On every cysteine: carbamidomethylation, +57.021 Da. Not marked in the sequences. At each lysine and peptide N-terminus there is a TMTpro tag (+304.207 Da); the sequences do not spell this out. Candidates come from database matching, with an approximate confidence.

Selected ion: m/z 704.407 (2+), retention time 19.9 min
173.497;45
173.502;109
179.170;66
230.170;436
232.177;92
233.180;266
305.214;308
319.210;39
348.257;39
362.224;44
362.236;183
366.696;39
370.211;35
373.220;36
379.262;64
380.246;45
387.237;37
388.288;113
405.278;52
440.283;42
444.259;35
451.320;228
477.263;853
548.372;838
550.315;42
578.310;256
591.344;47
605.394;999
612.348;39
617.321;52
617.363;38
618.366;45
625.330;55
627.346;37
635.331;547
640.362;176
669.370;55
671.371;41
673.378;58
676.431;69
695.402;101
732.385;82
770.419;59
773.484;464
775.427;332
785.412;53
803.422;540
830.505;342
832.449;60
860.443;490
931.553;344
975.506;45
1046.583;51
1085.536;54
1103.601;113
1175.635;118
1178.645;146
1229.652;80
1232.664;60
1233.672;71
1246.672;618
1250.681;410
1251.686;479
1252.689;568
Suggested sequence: GDTGPAGPK
P(correct): 99%
Alternative assignments: nothing close
Molecular formula: C49[13C]14H104N12[15N]4O19 | Calculated mass: 1406.8015 Da | Bonds covered: 8 of 8 | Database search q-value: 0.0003 | Protein: Collagen alpha-1(I) chain (Col1a1, P02454) | Location: 267-275 | Organism: Rattus norvegicus | Measured neutral mass: 1406.799 Da
Explained peaks: {"tag ion": 305.214, "b1": 362.236, "y1": 451.320, "b2": 477.263, "y2": 548.372, "a3": 550.315, "b3": 578.310, "y3": 605.394, "b4-H2O": 617.321, "b4": 635.331, "y4": 676.431, "precursor-H2O²⁺": 695.402, "b5": 732.385, "y5": 773.484, "a6": 775.427, "b6-H2O": 785.412, "b6": 803.422, "y6": 830.505, "a7": 832.449, "b7": 860.443, "y7": 931.553, "y8": 1046.583}

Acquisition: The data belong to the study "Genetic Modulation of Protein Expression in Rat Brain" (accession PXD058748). Sampled organism(s): Rattus norvegicus. Experimental condition: material: whole brain. Proteolysis: trypsin. Measured on Orbitrap Fusion (HCD).